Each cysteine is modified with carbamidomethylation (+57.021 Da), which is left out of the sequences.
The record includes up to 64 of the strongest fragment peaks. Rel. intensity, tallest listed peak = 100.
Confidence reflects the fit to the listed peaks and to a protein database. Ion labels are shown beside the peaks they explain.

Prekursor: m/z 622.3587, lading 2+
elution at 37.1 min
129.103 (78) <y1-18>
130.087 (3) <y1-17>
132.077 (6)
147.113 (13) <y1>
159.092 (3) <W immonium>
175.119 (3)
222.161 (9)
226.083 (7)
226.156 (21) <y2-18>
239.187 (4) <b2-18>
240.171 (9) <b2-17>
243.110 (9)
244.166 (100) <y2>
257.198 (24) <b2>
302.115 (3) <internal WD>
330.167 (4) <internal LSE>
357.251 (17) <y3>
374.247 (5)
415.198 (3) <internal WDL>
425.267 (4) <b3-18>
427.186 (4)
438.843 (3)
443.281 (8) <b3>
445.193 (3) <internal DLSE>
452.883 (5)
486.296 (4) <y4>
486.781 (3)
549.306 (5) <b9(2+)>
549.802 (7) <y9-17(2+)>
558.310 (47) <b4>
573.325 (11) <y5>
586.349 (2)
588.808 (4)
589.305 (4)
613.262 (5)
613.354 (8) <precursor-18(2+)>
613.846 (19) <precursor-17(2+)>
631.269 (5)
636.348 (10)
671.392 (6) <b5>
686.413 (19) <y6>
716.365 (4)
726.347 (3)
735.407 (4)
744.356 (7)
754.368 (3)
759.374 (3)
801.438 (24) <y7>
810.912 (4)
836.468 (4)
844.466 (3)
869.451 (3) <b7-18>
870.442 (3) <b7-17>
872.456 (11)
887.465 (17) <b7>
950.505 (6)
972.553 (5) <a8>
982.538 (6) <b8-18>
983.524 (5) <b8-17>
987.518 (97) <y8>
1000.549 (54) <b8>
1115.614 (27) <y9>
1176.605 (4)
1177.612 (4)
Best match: KKWDLSELPK
Probability: 99%
Next best: none in contention
Chemical formula: C58H94N14O16
Calculated monoisotopic mass: 1242.6972 Da
Order not shown by the fragments: none

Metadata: The specimen is from Homo sapiens. Protease for the digest: trypsin. Fragmentation = HCD.